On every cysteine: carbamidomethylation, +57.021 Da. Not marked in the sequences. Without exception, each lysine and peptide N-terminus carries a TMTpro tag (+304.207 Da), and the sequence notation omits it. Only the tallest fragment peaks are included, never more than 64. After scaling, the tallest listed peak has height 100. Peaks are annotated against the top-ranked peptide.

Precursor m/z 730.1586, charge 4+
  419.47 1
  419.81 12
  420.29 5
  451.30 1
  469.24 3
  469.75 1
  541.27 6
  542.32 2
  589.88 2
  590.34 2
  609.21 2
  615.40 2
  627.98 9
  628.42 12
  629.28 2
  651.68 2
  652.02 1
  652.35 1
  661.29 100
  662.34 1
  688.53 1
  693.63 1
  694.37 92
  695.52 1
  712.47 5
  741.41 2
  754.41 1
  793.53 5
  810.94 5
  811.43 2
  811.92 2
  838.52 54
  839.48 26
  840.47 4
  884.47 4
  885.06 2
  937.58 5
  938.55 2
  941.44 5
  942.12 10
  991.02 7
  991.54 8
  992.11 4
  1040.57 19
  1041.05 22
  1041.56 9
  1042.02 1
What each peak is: [(419.81, "y_8++"), (541.27, "y_5"), (542.32, "y_5 M+1"), (628.42, "y_6"), (629.28, "y_6 M+1"), (838.52, "y_8"), (839.48, "y_8 M+1"), (884.47, "b_14++"), (937.58, "y_9"), (938.55, "y_9 M+1"), (941.44, "b_15++"), (991.54, "b_16++"), (1041.05, "b_17++")]
Peptide: IAAEAIEAHAPELFNVVPLSPATPR - 0.90
Modified residues: only the fixed ones
Formula: C127[13C]7H214N32[15N]2O38
Calculated mass: 2916.6034 Da
Mass error: +0.7 ppm
Matched intensity: 34%
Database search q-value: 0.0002
Source protein: Uncharacterized protein (KY5_2566, A0A291Q825)
Protein positions: 63-87
Precursor neutral mass: 2916.605 Da

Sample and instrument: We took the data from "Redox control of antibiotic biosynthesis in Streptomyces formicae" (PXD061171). Species sampled: Streptomyces formicae. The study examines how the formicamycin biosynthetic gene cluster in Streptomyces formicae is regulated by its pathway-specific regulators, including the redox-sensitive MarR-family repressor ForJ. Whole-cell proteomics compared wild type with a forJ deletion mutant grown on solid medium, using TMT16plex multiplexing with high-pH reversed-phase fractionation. Conditions of this sample: material: whole-cell biomass; medium: SFM agar; time: 5 days growth. For digestion, trypsin was used. Recorded with CID fragmentation (instrument: Orbitrap Eclipse). Fragment m/z values are accurate only to about 0.5.